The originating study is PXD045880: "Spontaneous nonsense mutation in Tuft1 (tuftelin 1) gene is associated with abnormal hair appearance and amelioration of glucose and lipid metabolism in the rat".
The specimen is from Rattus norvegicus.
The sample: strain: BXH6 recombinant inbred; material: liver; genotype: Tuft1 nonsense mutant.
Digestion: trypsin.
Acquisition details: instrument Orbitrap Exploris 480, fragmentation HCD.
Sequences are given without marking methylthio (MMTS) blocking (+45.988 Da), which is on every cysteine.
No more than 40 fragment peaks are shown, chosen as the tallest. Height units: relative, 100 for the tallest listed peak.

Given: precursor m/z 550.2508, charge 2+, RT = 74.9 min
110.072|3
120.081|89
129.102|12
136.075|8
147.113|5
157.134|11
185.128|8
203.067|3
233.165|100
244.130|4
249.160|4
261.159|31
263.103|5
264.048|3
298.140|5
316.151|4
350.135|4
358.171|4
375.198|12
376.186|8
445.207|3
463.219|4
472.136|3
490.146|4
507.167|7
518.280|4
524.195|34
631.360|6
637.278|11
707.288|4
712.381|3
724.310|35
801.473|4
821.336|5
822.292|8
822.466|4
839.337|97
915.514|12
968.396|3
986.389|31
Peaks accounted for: y1 +K = 147.113; y3 +NN = 375.198; y4 +C = 524.195; y5 +I = 637.278; y6 +S = 724.310; b2 +LF = 261.159; b3 +D = 376.186; b4 +S = 463.219; b7 +ICN = 839.337; y1-H2O = 129.102; y2-NH3 = 244.130; y4-NH3 = 507.167; y8-H2O = 968.396; b3-H2O = 358.171; b4-H2O = 445.207; b6-H2O = 707.288; b7-H2O = 821.336; a2 = 233.165; internal DS = 203.067; internal FD = 263.103; internal CN = 264.048; internal DSI-H2O = 298.140; internal DSI = 316.151; internal FDS = 350.135; imm F = 120.081
Match: LFDSICNNK - 99%
Molecular formula: C46H74N12O15S2 | Calculated monoisotopic mass: 1098.4838 Da | Mass error: +2.9 ppm | Precursor neutral mass: 1098.487 Da | Residues the ladder does not order: L1-F2